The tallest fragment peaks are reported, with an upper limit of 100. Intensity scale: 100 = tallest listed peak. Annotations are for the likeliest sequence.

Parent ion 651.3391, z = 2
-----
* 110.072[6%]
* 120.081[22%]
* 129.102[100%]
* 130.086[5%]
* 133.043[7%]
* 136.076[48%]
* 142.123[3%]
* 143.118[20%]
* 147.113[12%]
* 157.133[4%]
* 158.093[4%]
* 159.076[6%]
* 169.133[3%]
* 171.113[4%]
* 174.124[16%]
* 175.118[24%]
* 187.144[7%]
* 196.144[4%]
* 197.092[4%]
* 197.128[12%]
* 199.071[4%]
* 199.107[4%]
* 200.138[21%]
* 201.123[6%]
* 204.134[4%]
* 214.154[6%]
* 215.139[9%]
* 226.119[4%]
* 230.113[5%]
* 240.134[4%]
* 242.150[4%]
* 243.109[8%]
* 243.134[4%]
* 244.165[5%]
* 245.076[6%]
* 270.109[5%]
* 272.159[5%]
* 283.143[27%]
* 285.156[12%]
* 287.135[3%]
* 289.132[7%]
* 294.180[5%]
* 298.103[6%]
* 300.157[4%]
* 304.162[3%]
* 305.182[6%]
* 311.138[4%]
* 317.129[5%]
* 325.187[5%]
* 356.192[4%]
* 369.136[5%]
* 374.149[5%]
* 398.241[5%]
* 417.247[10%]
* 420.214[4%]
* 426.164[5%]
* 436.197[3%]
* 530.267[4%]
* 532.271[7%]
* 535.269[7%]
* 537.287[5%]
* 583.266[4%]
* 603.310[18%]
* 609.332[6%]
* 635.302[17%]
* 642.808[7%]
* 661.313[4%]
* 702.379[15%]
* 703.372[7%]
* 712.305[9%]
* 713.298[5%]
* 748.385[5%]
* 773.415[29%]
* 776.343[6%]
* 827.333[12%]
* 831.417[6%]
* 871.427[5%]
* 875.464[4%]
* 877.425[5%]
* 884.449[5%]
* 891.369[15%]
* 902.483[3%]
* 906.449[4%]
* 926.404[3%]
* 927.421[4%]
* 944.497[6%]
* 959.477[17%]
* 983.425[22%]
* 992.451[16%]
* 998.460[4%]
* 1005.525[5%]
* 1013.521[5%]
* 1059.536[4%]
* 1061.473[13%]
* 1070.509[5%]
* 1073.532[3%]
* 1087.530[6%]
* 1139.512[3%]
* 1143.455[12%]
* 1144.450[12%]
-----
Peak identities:
y1 +R 175.12
y2 +E 304.16
y3 +L 417.25
y4 +D 532.27
y5 +A 603.31
y6 +V 702.38
y7 +A 773.42
y8 +E(cam) 959.48
y9 +Q 1087.53
b2 +LT 215.14
y1-NH3 158.09
y2-NH3 287.14
y9-NH3 1070.51
y9-H2O^2+ 535.27
b2-H2O 197.13
b3-H2O 325.19
b5-NH3 583.27
a2 187.14
int AVA 242.15
int ADL 300.16
What it could be: {"LTQE(cam)AVADLER": "good"}
Elemental formula: C54H92N16O21 | Theoretical neutral mass: 1300.6623 Da | Precursor error: +1.0 ppm | Intensity explained: 21% | Bonds covered: 9 of 10 | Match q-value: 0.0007 | Protein: Myosin heavy chain, muscle (GEV33_005107, A0A8J6HQ90) | Location: 1463-1473 | Protein's organism: Tenebrio molitor | Stretches of unproven order: L1-T2

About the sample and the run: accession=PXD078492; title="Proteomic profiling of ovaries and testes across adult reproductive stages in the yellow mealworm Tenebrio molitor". Source organism: Tenebrio molitor. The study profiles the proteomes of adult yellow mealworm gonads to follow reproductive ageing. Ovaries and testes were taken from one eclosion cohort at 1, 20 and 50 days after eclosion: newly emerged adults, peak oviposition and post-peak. The sample: material: ovary; time: 1 days post-eclosion. The digest was prepared with trypsin. Acquisition: HCD on Q Exactive HF.